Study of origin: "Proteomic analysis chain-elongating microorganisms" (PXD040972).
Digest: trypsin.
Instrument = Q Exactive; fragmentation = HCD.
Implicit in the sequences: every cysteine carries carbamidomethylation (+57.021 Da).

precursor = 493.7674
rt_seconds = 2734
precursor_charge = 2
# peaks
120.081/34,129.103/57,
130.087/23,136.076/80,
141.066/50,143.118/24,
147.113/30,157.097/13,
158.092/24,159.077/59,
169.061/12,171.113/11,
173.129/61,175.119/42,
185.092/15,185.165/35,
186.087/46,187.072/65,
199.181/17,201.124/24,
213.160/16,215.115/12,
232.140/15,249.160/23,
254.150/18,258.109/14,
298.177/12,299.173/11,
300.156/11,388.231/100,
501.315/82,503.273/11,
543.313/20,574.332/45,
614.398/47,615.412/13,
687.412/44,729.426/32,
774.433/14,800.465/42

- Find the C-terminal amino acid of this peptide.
  Arginine (R)

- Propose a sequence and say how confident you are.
  GEADLIGVGR [near certain]

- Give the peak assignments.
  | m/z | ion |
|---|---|
| 129.103 | int. GV-CO |
| 143.118 | int. IG-CO |
| 157.097 | int. GV |
| 158.092 | y1-NH3 |
| 159.077 | a2 |
| 169.061 | b2-H2O |
| 171.113 | int. IG |
| 175.119 | y1 |
| 187.072 | b2 |
| 215.115 | y2-NH3 |
| 232.140 | y2 |
| 258.109 | b3 |
| 300.156 | int. ADL |
| 388.231 | y4 |
| 501.315 | y5 |
| 614.398 | y6 |
| 729.426 | y7 |
| 800.465 | y8 |